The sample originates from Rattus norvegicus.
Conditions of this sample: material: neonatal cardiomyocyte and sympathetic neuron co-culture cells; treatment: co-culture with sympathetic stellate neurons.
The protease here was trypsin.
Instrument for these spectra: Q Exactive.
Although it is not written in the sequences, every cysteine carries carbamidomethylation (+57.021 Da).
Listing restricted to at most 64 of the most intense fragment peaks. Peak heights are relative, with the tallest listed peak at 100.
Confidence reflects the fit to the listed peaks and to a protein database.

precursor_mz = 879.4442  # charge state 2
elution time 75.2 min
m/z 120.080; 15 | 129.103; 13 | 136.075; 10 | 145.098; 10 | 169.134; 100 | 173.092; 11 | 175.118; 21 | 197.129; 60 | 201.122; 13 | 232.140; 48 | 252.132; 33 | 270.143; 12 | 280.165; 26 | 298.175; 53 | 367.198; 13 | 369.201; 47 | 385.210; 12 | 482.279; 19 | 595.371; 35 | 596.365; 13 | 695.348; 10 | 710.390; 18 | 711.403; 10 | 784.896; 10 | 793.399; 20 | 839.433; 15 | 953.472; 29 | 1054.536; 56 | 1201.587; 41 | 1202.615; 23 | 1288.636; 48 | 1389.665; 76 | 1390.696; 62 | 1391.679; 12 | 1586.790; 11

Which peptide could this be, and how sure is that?
ATPVTSFTNEDLLHGR
Certainty: 99%

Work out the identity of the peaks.
120.080 F immonium | 145.098 a2 | 169.134 internal PV-CO | 173.092 b2 | 175.118 y1 | 197.129 internal PV | 201.122 internal VT | 232.140 y2 | 252.132 b3-H2O | 270.143 b3 | 280.165 internal TPV-H2O | 298.175 internal TPV | 369.201 y3 | 385.210 internal PVTS | 482.279 y4 | 595.371 y5 | 695.348 y12++ | 710.390 y6 | 784.896 y14-NH3++ | 793.399 y14++ | 839.433 y7 | 953.472 y8 | 1054.536 y9 | 1201.587 y10 | 1288.636 y11 | 1389.665 b13